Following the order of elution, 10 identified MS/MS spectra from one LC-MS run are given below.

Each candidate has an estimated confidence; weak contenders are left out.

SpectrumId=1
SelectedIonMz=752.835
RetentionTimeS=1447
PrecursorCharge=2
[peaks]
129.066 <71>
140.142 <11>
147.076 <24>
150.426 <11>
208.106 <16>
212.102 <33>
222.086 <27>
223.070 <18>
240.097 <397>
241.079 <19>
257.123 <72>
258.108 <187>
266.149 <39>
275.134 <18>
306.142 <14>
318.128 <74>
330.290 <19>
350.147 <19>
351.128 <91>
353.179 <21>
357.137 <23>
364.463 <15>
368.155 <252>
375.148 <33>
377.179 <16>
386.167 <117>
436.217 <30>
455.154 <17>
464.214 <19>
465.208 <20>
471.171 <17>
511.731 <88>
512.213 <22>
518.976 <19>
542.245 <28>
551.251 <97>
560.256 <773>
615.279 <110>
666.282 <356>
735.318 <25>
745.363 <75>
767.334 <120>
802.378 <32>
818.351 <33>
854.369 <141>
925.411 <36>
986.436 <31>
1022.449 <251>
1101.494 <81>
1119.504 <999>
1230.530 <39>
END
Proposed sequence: EQQPPASTPGHGPSD [99%]
Peak assignments: y3 (318.128); y4 (375.148); y5 (512.213); y7 (666.282); y8 (767.334); y9 (854.369); y10 (925.411); y11 (1022.449); y11^2+ (511.731); y12 (1119.504); y12^2+ (560.256); b2 (258.108); b3 (386.167); y4-H2O (357.137); y12-H2O (1101.494); y12-H2O^2+ (551.251); y13-NH3 (1230.530); y13-H2O^2+ (615.279); b2-H2O (240.097); b2-NH3 (241.079); b3-H2O (368.155); b4-H2O (465.208); QQ internal (257.123); PPA internal (266.149); PPAS internal (353.179)

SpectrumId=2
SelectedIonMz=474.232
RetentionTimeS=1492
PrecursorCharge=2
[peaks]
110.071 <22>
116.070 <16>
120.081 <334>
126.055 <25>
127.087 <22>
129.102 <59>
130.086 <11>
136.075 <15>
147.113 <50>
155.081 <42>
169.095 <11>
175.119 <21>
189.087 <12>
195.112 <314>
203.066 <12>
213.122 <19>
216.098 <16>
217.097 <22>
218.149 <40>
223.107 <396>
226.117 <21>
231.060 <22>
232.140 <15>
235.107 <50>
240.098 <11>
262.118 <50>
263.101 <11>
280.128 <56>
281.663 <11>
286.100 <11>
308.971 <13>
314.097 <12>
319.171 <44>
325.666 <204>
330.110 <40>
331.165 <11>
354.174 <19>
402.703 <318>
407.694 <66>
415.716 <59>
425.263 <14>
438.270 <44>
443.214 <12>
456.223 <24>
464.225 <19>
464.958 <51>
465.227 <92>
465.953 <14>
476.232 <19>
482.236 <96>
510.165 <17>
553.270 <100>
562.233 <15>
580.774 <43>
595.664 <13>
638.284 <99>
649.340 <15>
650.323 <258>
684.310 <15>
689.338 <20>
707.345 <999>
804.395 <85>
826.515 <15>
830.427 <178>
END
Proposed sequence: [Acetyl]-TPGPAYSGR [99%]
Peak assignments: y1 (175.119); y2 (232.140); y3 (319.171); y4 (482.236); y5 (553.270); y6 (650.323); y6^2+ (325.666); y7 (707.345); y7^2+ (354.174); y8 (804.395); y8^2+ (402.703); y4-H2O (464.225); y7-H2O (689.338); b2-H2O (223.107); b3-H2O (280.128); a1 (116.070); a2 (213.122); p-H2O^2+ (465.227); PG-CO internal (127.087); PG internal (155.081); PA internal (169.095); GPA internal (226.117); AY internal (235.107); Y immonium (136.075)

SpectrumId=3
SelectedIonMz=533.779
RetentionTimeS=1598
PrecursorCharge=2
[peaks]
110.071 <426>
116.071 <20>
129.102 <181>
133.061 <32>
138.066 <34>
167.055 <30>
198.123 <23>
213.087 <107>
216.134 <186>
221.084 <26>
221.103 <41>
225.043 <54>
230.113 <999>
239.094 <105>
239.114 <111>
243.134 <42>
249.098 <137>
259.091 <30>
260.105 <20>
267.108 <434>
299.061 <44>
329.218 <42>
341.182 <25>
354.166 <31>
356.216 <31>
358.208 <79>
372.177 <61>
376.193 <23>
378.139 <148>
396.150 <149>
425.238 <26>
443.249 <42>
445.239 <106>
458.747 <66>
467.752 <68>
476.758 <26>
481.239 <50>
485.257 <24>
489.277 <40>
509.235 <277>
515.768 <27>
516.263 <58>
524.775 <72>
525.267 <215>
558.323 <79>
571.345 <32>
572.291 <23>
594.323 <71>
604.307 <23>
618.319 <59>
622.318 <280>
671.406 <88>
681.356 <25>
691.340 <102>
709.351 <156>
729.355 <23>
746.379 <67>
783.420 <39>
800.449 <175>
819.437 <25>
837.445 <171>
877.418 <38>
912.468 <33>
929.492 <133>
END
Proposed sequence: HEELLSKPN [99%]
Peak assignments: y1 (133.061); y2 (230.113); y3 (358.208); y4 (445.239); y5 (558.323); y6 (671.406); y7 (800.449); y8 (929.492); b2 (267.108); b3 (396.150); b4 (509.235); b5 (622.318); b6 (709.351); b7 (837.445); b8^2+ (467.752); y2-NH3 (213.087); y3-NH3 (341.182); y7-NH3 (783.420); y8-NH3 (912.468); b2-H2O (249.098); b3-H2O (378.139); b5-H2O (604.307); b6-H2O (691.340); b7-H2O (819.437); b8-H2O^2+ (458.747); a2 (239.114); a4 (481.239); a5 (594.323); a6 (681.356); p-H2O^2+ (524.775); p-NH3^2+ (525.267); SK-H2O internal (198.123); SK internal (216.134); EL internal (243.134); EE internal (259.091); LSK internal (329.218); EEL-H2O internal (354.166); ELL internal (356.216); EEL internal (372.177); ELLS internal (443.249); EELL internal (485.257); H immonium (110.071)

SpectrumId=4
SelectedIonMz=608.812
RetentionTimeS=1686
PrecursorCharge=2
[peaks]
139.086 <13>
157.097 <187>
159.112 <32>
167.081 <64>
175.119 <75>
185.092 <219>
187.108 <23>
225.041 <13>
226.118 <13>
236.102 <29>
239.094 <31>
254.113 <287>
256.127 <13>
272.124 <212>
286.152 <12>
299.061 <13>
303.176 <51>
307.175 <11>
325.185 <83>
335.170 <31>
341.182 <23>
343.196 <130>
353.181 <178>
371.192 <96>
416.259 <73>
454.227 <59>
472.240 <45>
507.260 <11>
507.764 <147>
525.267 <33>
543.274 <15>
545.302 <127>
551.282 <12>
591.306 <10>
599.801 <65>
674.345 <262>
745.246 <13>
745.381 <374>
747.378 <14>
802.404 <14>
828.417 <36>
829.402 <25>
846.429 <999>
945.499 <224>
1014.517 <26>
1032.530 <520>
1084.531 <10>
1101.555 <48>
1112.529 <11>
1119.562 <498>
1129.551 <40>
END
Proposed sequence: PSSVTAEEIQR [99%]
Peak assignments: y1 (175.119); y2 (303.176); y3 (416.259); y4 (545.302); y5 (674.345); y6 (745.381); y7 (846.429); y8 (945.499); y9 (1032.530); y10 (1119.562); b2 (185.092); b3 (272.124); b4 (371.192); b5 (472.240); b6 (543.274); y2-NH3 (286.152); y7-H2O (828.417); y7-NH3 (829.402); y9-H2O (1014.517); y9-H2O^2+ (507.764); y10-H2O (1101.555); y10-H2O^2+ (551.282); b2-H2O (167.081); b3-H2O (254.113); b4-H2O (353.181); b5-H2O (454.227); b6-H2O (525.267); a2 (157.097); a4 (343.196); p-H2O^2+ (599.801); SV-CO internal (159.112); SV internal (187.108)

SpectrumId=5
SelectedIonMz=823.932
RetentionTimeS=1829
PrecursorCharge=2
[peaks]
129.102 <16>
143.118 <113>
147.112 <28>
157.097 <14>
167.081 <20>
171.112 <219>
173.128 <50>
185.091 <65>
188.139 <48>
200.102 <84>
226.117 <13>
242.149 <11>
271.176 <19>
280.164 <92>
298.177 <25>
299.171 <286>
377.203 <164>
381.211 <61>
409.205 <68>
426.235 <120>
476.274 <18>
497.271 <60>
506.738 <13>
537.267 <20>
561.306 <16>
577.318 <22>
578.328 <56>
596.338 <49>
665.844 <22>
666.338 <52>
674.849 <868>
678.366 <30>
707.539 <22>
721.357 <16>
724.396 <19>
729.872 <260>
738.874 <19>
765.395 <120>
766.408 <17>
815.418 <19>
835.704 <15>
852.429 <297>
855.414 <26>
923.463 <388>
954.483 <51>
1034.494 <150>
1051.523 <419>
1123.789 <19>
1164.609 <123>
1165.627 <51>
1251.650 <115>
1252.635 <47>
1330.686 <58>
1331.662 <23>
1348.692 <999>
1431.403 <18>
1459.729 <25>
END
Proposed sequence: VAQPSIQASSTTVTEK [99%]
Peak assignments: y1 (147.112); y3 (377.203); y4 (476.274); y5 (577.318); y6 (678.366); y7 (765.395); y8 (852.429); y9 (923.463); y10 (1051.523); y11 (1164.609); y12 (1251.650); y13 (1348.692); y13^2+ (674.849); y14^2+ (738.874); b2 (171.112); b3 (299.171); b6 (596.338); b7 (724.396); y1-H2O (129.102); y10-NH3 (1034.494); y13-H2O (1330.686); y13-NH3 (1331.662); y13-H2O^2+ (665.844); y13-NH3^2+ (666.338); y14-NH3 (1459.729); y14-H2O^2+ (729.872); b6-H2O (578.328); a2 (143.118); a3 (271.176); p-NH3^2+ (815.418); PS-CO internal (157.097); PS-H2O internal (167.081); PS internal (185.091); AQ internal (200.102); QP internal (226.117); IQ internal (242.149); PSI-H2O internal (280.164); PSI internal (298.177); QPSI internal (426.235); PSIQA internal (497.271)

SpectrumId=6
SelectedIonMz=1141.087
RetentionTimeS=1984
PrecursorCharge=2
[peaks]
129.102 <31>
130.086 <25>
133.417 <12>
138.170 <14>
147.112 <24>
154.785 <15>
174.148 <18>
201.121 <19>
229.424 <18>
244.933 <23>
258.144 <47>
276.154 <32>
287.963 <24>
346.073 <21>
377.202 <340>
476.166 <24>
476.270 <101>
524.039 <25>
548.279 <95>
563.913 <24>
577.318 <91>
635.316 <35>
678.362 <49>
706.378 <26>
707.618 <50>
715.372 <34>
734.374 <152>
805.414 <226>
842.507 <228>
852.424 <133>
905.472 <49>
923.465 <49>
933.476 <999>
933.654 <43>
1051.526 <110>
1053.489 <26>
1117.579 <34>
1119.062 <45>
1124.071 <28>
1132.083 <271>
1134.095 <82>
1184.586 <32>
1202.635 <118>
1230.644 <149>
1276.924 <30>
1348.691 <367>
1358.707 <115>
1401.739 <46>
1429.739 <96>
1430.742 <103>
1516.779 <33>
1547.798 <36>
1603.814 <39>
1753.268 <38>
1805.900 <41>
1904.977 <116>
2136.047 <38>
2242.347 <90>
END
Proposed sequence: RVYESVAQPSIQASSTTVTEK [99%]
Peak assignments: y1 (147.112); y2 (276.154); y3 (377.202); y4 (476.270); y5 (577.318); y6 (678.362); y8 (852.424); y9 (923.465); y10 (1051.526); y13 (1348.691); y15 (1547.798); b4 (548.279); b5 (635.316); b6 (734.374); b7 (805.414); b8 (933.476); b10 (1117.579); b11 (1230.644); b12 (1358.707); b13 (1429.739); b13^2+ (715.372); b14 (1516.779); b15 (1603.814); b17 (1805.900); b18 (1904.977); y1-H2O (129.102); y1-NH3 (130.086); y2-H2O (258.144); b13-H2O^2+ (706.378); a13 (1401.739); p-H2O^2+ (1132.083); SI internal (201.121); b13 iso1 (1430.742)

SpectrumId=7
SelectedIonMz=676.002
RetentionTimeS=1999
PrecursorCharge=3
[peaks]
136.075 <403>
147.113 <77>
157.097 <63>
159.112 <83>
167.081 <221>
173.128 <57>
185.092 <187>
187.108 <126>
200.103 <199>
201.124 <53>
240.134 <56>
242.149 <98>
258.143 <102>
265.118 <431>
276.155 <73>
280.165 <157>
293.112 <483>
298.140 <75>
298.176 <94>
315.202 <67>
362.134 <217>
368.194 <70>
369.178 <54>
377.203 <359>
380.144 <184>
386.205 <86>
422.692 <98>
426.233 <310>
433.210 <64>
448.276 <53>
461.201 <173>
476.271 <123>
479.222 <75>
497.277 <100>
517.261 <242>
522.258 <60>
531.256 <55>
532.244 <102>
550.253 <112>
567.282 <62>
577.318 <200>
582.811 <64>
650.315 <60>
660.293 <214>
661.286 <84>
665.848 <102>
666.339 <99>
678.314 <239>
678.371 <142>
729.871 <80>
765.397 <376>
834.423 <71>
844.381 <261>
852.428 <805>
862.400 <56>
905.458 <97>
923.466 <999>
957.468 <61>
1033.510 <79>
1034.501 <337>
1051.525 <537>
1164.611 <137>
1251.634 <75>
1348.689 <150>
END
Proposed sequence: YESVAQPSIQASSTTVTEK [99%]
Peak assignments: y1 (147.113); y2 (276.155); y3 (377.203); y4 (476.271); y5 (577.318); y6 (678.371); y7 (765.397); y8 (852.428); y9 (923.466); y10 (1051.525); y11 (1164.611); y11^2+ (582.811); y12 (1251.634); y13 (1348.689); b2 (293.112); b3 (380.144); b5 (550.253); b6 (678.314); b8 (862.400); y2-H2O (258.143); y8-H2O (834.423); y9-H2O (905.458); y10-H2O (1033.510); y10-NH3 (1034.501); y10-H2O^2+ (517.261); y13-H2O^2+ (665.848); y13-NH3^2+ (666.339); y14-H2O^2+ (729.871); b3-H2O (362.134); b4-H2O (461.201); b5-H2O (532.244); b6-H2O (660.293); b6-NH3 (661.286); b8-H2O (844.381); b9-H2O (957.468); a2 (265.118); a5 (522.258); a6 (650.315); PS-CO internal (157.097); SV-CO internal (159.112); PS-H2O internal (167.081); SI-CO internal (173.128); PS internal (185.092); SV internal (187.108); AQ internal (200.103); SI internal (201.124); IQ internal (242.149); PSI-H2O internal (280.165); PSI internal (298.176); SVAQ internal (386.205); QPSI internal (426.233); Y immonium (136.075)

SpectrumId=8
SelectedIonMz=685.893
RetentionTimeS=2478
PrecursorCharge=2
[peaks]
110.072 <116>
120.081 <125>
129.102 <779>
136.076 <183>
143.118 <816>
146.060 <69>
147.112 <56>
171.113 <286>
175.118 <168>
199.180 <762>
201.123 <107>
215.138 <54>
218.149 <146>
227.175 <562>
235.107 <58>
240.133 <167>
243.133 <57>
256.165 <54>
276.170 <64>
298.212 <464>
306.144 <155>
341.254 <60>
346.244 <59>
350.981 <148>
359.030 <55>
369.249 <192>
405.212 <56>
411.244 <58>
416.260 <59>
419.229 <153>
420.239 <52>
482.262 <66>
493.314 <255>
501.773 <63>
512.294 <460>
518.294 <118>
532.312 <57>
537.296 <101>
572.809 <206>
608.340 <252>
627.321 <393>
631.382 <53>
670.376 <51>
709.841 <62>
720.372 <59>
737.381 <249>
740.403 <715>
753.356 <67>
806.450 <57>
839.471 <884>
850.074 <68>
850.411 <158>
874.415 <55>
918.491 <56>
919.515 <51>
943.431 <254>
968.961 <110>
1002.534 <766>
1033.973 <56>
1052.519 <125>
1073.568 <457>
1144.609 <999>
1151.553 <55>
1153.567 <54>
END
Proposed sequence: LIAAYVIDTHVR [99%]
Peak assignments: y1 (175.118); y3 (411.244); y4 (512.294); y5 (627.321); y6 (740.403); y7 (839.471); y7^2+ (420.239); y8 (1002.534); y8^2+ (501.773); y9 (1073.568); y9^2+ (537.296); y10 (1144.609); y10^2+ (572.809); b2 (227.175); b3 (298.212); b4 (369.249); b5 (532.312); b6 (631.382); a2 (199.180); a4 (341.254); AY internal (235.107); IAA internal (256.165); AAY internal (306.144); AAYV internal (405.212); IAAY internal (419.229); H immonium (110.072); Y immonium (136.076)

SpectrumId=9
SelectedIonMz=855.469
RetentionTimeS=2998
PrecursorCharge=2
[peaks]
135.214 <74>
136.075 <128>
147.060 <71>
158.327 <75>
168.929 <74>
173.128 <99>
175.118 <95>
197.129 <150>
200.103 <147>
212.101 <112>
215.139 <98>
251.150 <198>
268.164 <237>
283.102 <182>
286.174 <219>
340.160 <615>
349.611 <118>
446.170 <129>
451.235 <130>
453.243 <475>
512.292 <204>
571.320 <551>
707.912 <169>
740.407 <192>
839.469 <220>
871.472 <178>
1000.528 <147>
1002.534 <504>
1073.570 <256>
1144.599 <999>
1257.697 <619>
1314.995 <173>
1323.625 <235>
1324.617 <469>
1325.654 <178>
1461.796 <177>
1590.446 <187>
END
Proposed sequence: PNQLIAAYVIDTHVR [99%]
Peak assignments: y1 (175.118); y4 (512.292); y6 (740.407); y7 (839.469); y8 (1002.534); y9 (1073.570); y10 (1144.599); y11 (1257.697); b2 (212.101); b3 (340.160); b4 (453.243); b8 (871.472); Y immonium (136.075)

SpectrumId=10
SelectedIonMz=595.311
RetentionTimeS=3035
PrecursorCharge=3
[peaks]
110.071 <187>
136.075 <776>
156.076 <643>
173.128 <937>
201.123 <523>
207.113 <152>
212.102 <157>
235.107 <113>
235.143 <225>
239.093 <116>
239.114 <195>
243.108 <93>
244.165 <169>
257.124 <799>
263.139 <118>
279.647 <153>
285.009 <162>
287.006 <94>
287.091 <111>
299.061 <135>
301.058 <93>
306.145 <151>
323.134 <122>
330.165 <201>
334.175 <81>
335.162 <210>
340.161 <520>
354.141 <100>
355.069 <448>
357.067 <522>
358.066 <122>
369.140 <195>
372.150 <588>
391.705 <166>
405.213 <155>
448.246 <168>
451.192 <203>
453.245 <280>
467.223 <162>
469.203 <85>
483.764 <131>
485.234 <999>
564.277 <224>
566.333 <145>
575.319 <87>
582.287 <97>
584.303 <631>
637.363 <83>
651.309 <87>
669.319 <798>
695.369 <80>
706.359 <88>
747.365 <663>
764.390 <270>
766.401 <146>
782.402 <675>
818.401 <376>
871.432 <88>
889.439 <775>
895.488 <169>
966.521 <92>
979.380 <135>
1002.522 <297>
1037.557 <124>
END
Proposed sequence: TVEPNQLIAAYVIDTH [99%]
Peak assignments: y1 (156.076); y2 (257.124); y3 (372.150); y4 (485.234); y5 (584.303); y6 (747.365); y7 (818.401); y8 (889.439); y9 (1002.522); b2 (201.123); b3 (330.165); b6 (669.319); b7 (782.402); b8 (895.488); b9 (966.521); b10 (1037.557); y2-H2O (239.114); y3-H2O (354.141); y4-H2O (467.223); y8-H2O (871.432); b6-H2O (651.309); b7-H2O (764.390); a2 (173.128); AY-CO internal (207.113); PN internal (212.102); AY internal (235.107); YV-CO internal (235.143); NQ internal (243.108); YV internal (263.139); AAY internal (306.145); AYV internal (334.175); PNQ internal (340.161); AAYV internal (405.213); PNQL internal (453.245); EPNQ internal (469.203); PNQLIA internal (637.363); H immonium (110.071); Y immonium (136.075)

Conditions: Sample species: Homo sapiens. MS2 fragmentation method: HCD.